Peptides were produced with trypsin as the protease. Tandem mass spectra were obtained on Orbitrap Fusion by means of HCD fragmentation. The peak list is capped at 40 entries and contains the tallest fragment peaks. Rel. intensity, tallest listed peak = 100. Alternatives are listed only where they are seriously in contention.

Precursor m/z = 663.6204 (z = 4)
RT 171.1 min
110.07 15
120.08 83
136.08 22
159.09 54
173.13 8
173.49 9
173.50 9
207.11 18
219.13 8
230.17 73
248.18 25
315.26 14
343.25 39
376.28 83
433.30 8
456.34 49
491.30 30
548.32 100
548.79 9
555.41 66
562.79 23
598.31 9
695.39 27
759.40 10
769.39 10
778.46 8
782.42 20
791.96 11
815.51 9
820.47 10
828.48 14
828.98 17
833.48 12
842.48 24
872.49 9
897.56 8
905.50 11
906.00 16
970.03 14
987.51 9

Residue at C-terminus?
Lysine, i.e. K.

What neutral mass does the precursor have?
First m/z − 1.00728, then × 4: 2650.452 Da.

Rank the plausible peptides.
[TMT6plex]-ILVPSTGYPRPTATWSFGDK[TMT6plex]
How sure: 0.99
Competing matches: none

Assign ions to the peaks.
ion	m/z
y3	548.32
F immonium	120.08
y1	376.28
tag ion	230.17
b3	555.41
W immonium	159.09
b2	456.34
b1	343.25
y2	491.30
y4	695.39
b14^2+	842.48
Y immonium	136.08
y5	782.42
b16-H2O^2+	970.03
a1	315.26
b14-H2O^2+	833.48
b13^2+	791.96
b7	897.56

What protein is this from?
Titin (A0A480SN35), residues 8189 to 8208 (shared; other genes: 18).

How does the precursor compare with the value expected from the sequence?
By calculation the m/z is 663.6204, which means an error of 0.0 ppm.

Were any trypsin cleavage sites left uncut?
The peptide contains none.

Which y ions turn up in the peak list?
y1, y2, y3, y4 and y5.